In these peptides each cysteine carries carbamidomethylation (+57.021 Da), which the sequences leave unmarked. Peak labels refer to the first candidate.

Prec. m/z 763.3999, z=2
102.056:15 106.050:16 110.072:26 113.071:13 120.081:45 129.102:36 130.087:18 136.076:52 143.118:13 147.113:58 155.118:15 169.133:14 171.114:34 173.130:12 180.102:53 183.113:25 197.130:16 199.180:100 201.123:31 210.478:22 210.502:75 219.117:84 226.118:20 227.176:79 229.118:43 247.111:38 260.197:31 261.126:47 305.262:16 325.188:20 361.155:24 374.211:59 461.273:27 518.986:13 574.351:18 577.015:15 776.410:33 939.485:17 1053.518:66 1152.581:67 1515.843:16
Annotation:
* 129.10 = y1-H2O
* 130.09 = y1-NH3
* 136.08 = Imm-Y
* 147.11 = y1
* 173.13 = int. LS-CO
* 183.11 = int. LS-H2O
* 199.18 = a2
* 201.12 = int. LS
* 219.12 = int. M(ox)V-CO
* 227.18 = b2
* 229.12 = int. DL
* 247.11 = int. M(ox)V
* 260.20 = y2
* 261.13 = int. LM(ox)
* 361.16 = int. M(ox)VN
* 374.21 = b3
* 461.27 = y4
* 574.35 = y5
* 776.41 = y7
* 939.49 = y8
* 1053.52 = y9
Match: ILM(ox)VNYSDLSNLK, probability 0.99
Modified residues: oxidation on M3 | Mass error: -0.3 ppm | Cleavages seen: 9 of 12 | From protein: Nitrite reductase (nirS, Q0JYW5) | Taxon: Cupriavidus necator | Measured neutral mass: 1524.785 Da

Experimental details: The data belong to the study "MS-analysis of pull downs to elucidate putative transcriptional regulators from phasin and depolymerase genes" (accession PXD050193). Organism of origin: Cupriavidus necator H16. Experimental condition: strain: Re2058/pCB113 (derived from H16); material: promoter pull-down eluate from crude protein extract; medium: mineral salts medium with canola oil and urea; treatment: promoter DNA pull-down. Enzyme: trypsin. Source instrument: Q Exactive HF. These are deconvoluted peaks, so an ion of higher charge, the precursor included, can appear at its 1+ m/z.